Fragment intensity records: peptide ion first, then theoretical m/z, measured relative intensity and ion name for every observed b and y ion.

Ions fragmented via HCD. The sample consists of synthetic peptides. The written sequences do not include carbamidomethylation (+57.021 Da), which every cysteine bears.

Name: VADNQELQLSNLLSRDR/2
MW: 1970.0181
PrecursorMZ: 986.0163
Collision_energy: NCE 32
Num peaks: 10
175.12 23 y1
290.15 2 y2
400.18 2 b4
657.28 2 b6
657.88 12 y11^2+
722.40 3 y12^2+
786.43 4 y13^2+
843.45 100 y14^2+
900.96 6 y15^2+
960.52 3 y8

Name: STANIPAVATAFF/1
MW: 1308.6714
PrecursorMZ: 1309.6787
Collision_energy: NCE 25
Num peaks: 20
189.09 1 b2
260.12 1 b3
313.15 2 y2
374.17 13 b4
384.19 1 y3
485.24 2 y4
487.25 37 b5
556.28 3 y5
584.30 4 b6
655.34 14 b7
655.34 14 y6
754.41 43 b8
823.43 100 y8
825.45 28 b9
926.49 15 b10
936.52 4 y9
997.53 23 b11
1050.56 1 y10
1121.60 1 y11
1144.60 18 b12

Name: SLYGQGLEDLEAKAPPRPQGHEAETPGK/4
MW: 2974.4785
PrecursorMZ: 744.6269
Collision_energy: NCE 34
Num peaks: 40
147.11 14 y1
201.12 46 b2
204.13 17 y2
301.19 100 y3
364.19 5 b3
402.23 22 y4
421.21 3 b4
524.60 1 y15^3+
531.28 3 y5
575.78 1 y11^2+
590.98 2 y17^3+
602.31 8 y6
653.83 2 y12^2+
671.69 3 y19^3+
702.35 5 y13^2+
702.85 4 b13^2+
703.36 2 b20^3+
710.03 4 y20^3+
731.36 4 y7
738.37 2 b14^2+
750.88 46 y14^2+
753.05 7 y21^3+
786.40 30 y15^2+
786.90 22 b15^2+
790.74 5 y22^3+
809.75 18 y23^3+
848.41 3 b8
850.45 14 y16^2+
852.43 4 y24^3+
871.44 16 y25^3+
885.97 17 y17^2+
925.79 9 y26^3+
950.49 14 y18^2+
1007.03 6 y19^2+
1064.54 13 y20^2+
1129.06 9 y21^2+
1150.55 5 y11
1214.12 7 y23^2+
1500.76 6 y14
1572.79 2 b15

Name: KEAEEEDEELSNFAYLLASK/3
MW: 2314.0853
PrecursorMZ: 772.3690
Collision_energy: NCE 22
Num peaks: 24
147.11 9 y1
234.14 22 y2
305.18 36 y3
418.27 20 y4
456.76 6 y8^2+
531.35 24 y5
545.21 37 b9^2+
557.30 18 y10^2+
601.76 36 b10^2+
613.84 7 y11^2+
645.27 28 b11^2+
694.41 59 y6
702.29 23 b12^2+
765.45 100 y7
775.83 82 b13^2+
811.35 20 b14^2+
892.88 8 b15^2+
912.52 51 y8
960.38 23 b8
1026.56 40 y9
1089.42 78 b9
1113.59 66 y10
1202.51 26 b10
1226.68 8 y11

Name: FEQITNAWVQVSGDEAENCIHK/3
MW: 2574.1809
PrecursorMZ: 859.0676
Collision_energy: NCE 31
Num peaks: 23
147.11 17 y1
277.12 54 b2
284.17 30 y2
405.18 81 b3
557.29 14 y4
619.31 5 b5
630.27 7 y11^2+
671.33 25 y5
679.80 5 y12^2+
793.37 8 y14^2+
800.37 17 y6
804.39 26 b7
871.41 28 y7
886.41 18 y15^2+
1000.45 26 y8
1029.47 14 y18^2+
1115.48 6 y9
1172.50 40 y10
1259.53 100 y11
1358.60 46 y12
1486.66 22 y13
1585.73 18 y14
1771.81 5 y15

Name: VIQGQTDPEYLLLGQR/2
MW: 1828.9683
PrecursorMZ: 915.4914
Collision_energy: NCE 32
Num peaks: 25
175.12 7 y1
213.16 10 b2
303.18 2 y2
341.22 10 b3
360.20 18 y3
398.24 4 b4
473.28 14 y4
526.30 2 b5
544.81 3 y9^2+
586.37 13 y5
602.32 1 y10^2+
627.35 1 b6
699.45 10 y6
742.37 2 b7
809.42 1 y14^2+
862.51 12 y7
991.56 3 y8
1088.61 100 y9
1131.53 1 b10
1203.64 18 y10
1244.62 1 b11
1304.68 22 y11
1432.74 5 y12
1489.76 23 y13
1617.82 3 y14

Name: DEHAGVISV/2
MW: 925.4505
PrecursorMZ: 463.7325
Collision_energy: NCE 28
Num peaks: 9
118.09 43 y1
205.12 96 y2
382.14 14 b3
405.19 10 b8^2+
453.17 16 b4
510.19 34 b5
609.26 100 b6
722.35 51 b7
809.38 12 b8